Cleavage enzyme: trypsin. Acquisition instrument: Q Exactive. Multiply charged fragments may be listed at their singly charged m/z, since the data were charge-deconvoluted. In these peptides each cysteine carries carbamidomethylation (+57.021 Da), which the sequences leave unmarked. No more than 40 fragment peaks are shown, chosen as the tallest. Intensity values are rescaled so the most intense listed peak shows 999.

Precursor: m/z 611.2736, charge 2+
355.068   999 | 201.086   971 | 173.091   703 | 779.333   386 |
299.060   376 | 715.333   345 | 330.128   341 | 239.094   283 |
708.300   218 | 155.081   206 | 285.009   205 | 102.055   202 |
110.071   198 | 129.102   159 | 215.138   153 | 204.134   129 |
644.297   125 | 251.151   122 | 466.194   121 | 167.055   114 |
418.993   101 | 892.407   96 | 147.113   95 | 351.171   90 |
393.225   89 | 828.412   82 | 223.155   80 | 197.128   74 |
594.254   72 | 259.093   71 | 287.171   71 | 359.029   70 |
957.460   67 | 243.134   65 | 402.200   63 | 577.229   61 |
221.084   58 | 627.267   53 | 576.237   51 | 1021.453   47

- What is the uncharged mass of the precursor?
  1220.533 Da. Working: subtract the proton mass 1.00728 from the m/z, then multiply by 2.

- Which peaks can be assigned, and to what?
  147.113 y1 +K, 204.134 y2 +G, 351.171 y3 +M[+15.9949], 466.194 y4 +D, 594.254 y5 +Q, 708.300 y6 +N, 779.333 y7 +A, 892.407 y8 +L, 1021.453 y9 +E, 201.086 b2 +AE, 330.128 b3 +E, 129.102 y1-18, 287.171 y3-64, 402.200 y4-64, 576.237 y5-18, 577.229 y5-17, 644.297 y6-64, 715.333 y7-64, 957.460 y9-64, 173.091 a2, 215.138 internal-EL-28, 243.134 internal-EL, 259.093 internal-EE, 102.055 imm(E)

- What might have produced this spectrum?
  1) AEELANQDM[+15.9949]GK (0.99)

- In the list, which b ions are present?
  b2 and b3.